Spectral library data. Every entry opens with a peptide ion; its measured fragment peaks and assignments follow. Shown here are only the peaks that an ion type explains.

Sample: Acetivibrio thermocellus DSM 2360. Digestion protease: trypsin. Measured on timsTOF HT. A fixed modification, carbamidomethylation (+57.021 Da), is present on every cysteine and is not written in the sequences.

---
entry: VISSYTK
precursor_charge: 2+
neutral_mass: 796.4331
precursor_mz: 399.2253
mzs: [248.159, 352.152, 411.221, 498.256, 550.282, 567.275, 585.288, 680.365, 698.370]
intensities: [247, 117, 270, 80, 66, 122, 999, 72, 719]
label: ["y2+", "int. SYT", "y3+", "y4+", "b5+", "y5-H2O+", "y5+", "y6-H2O+", "y6+"]
Match probability: 0.99

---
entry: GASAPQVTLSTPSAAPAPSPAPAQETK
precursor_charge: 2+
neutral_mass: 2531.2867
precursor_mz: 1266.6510
mzs: [248.160, 325.187, 505.265, 512.242, 576.297, 611.313, 673.353, 712.367, 807.434, 808.425, 825.456, 841.438, 912.471, 1013.531, 1025.525, 1159.098, 1193.629, 1257.644, 1339.678, 1340.673, 1519.779]
intensities: [99, 138, 122, 268, 99, 999, 633, 198, 653, 143, 543, 183, 348, 458, 413, 275, 525, 126, 269, 330, 113]
label: ["y2+", "int. PQV", "y4+", "b6+", "y5+", "b7+", "y6+", "b8+", "b9-H2O+", "b9-NH3+", "b9+", "y8+", "b10+", "b11+", "y10+", "y24++", "y12+", "p-H2O++", "b15+", "b15+ isotope", "y16+"]
Match probability: 0.99

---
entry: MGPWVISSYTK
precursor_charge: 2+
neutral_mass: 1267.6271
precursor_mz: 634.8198
mzs: [248.162, 284.139, 472.203, 498.260, 540.789, 585.289, 698.371, 797.436, 983.517, 1080.561]
intensities: [336, 191, 156, 248, 793, 470, 999, 681, 242, 235]
label: ["y2+", "y5-H2O++", "b4+", "y4+", "y9++", "y5+", "y6+", "y7+", "y8+", "y9+"]
Match probability: 0.99

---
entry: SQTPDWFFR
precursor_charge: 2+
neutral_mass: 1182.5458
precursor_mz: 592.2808
mzs: [216.099, 300.117, 317.150, 322.182, 434.212, 475.735, 476.230, 484.737, 655.332, 770.369, 867.413, 968.462, 1079.501]
intensities: [86, 51, 72, 50, 120, 49, 62, 168, 203, 51, 999, 309, 54]
label: ["b2+", "b3-NH3+", "b3+", "y2+", "y6++", "y7-H2O++", "y7-NH3++", "y7++", "y4+", "y5+", "y6+", "y7+", "y8-NH3+"]
Match probability: 0.98